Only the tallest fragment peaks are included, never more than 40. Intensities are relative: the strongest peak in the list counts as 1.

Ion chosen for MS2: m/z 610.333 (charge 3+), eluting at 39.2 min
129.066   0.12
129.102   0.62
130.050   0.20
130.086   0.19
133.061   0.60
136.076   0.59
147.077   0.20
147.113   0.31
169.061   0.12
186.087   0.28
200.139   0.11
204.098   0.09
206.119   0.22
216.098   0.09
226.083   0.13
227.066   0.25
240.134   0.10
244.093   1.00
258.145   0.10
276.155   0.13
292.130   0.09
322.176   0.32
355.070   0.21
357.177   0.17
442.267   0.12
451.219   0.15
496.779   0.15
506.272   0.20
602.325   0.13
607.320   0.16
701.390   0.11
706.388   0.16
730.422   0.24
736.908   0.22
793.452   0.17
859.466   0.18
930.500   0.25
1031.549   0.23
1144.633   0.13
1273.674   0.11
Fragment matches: y2-H2O 244.093; y10 1031.549; y14³⁺ 506.272; y3-H2O 357.177; y13-H2O²⁺ 706.388; y11 1144.633; y12 1273.674
Suggested sequence: QALSREIVAISSAQLQD
Probability correct: 0.60
Close rivals: QSPPLSLEIYQTLSPR (prob. 0.05)
Different peptides fit this precursor.
Measured neutral mass: 1827.977 Da

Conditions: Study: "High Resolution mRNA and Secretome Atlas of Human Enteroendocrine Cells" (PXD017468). The sample was obtained from Homo sapiens. Sample details: material: organoid conditioned medium; treatment: forskolin; dose: 10 µM; time: 24 h secretion after 5 days differentiation; extract: 10 kDa filtrate, endogenous peptides. The proteins were cleaved with trypsin. Fragmentation by HCD; spectra measured on Q Exactive HF.